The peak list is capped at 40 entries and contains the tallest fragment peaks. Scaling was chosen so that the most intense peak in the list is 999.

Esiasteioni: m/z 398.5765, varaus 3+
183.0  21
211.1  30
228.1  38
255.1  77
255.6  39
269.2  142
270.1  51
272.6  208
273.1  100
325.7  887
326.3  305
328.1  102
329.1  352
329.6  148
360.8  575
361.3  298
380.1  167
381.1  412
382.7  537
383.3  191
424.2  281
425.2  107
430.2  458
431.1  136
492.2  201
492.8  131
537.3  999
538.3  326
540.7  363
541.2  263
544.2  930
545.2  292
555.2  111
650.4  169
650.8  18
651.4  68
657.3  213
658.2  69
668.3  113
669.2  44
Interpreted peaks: y3 +VRR 430.2, y6 +GGI 657.3, y6^2 329.1, y11^2 555.2, b4 383.3, b6 +GP 537.3, b6^2 269.2, b8^2 +GG 326.3, b9^2 +I 382.7, y3 iso1 431.1, b6 iso1 538.3, y6 iso1 658.2
Proposed peptides: {"[Formyl]-GALIGPGGIVRR": "65%"}
Neutral mass: 1192.708 Da

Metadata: The specimen is from Saccharomyces cerevisiae. Cleavage enzyme: trypsin. MS used: Orbitrap Eclipse. Expect fragment mass errors of up to 0.5 m/z.